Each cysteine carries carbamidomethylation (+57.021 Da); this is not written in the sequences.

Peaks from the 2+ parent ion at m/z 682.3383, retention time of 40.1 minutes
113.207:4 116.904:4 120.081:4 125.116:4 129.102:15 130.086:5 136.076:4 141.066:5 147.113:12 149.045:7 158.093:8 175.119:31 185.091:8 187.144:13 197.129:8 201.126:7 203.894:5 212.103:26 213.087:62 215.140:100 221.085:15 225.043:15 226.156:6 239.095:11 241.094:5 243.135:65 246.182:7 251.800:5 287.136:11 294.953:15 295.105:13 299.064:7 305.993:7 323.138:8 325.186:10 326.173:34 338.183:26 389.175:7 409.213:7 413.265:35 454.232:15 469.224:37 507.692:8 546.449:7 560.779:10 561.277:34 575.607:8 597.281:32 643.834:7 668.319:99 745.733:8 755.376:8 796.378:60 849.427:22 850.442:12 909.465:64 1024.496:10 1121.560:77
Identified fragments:
ion	m/z
y1 +R	175.119
y2 +Y	338.183
y3 +M	469.224
y4 +Q	597.281
y5 +A	668.319
y6 +Q	796.378
y7 +L	909.465
y8 +N[Deamidated]	1024.496
y9++ +P	561.277
b2 +LE	243.135
y1-NH3	158.093
a2	215.140
internal-PN[Deamidated]-CO	185.091
internal-PN[Deamidated]	213.087
internal-PN[Deamidated]L	326.173
internal-PN[Deamidated]LQ	454.232
Imm-Y	136.076
Proposed sequence: LEPN[Deamidated]LQAQMYR
How sure: 0.99
Molecular formula: C59H94N16O19S | Monoisotopic mass: 1362.6602 Da | Share of listed intensity explained: 59% | Protein's organism: Homo sapiens | Neutral mass: 1362.662 Da

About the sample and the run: The sample originates from Homo sapiens. Digest: trypsin. MS/MS fragmentation: HCD.